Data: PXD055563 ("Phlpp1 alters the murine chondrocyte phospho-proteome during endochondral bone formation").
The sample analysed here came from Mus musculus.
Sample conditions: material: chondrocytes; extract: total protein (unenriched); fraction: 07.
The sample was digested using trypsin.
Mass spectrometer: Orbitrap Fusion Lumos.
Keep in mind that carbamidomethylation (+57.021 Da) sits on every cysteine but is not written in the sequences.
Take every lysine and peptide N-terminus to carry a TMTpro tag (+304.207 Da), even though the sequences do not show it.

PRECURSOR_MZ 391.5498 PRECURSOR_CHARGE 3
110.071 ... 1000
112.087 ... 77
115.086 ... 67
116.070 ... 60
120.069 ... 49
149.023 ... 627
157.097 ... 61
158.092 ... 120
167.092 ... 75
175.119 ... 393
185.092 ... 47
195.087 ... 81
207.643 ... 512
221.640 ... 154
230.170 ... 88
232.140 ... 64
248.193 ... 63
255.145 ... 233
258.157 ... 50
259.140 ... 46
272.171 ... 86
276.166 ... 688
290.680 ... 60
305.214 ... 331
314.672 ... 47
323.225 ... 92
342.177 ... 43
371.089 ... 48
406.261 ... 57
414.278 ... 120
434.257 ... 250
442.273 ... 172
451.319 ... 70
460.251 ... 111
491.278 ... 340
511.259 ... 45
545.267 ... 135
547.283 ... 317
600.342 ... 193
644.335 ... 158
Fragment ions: y1 +R = 175.119, y2 +P = 272.171, y4 +TS = 460.251, y5 +S = 547.283, y6 +P = 644.335, b1 +H = 442.273, b1^2 = 221.640, y1-NH3 = 158.092, y2-NH3 = 255.145, y3-NH3 = 342.177, a1 = 414.278, internal SP-CO = 157.097, internal SP = 185.092, imm. H = 110.071, imm. R-NH3 = 112.087, whole tag = 305.214
Peptide call: HSPSTSPR (confidence 99%)
PTMs: only the fixed ones | Chemical formula: C43[13C]7H82N14[15N]2O16 | Calculated mass: 1171.6270 Da | Bonds covered: 6 of 7 | Residues whose order the peaks leave open: T5-S6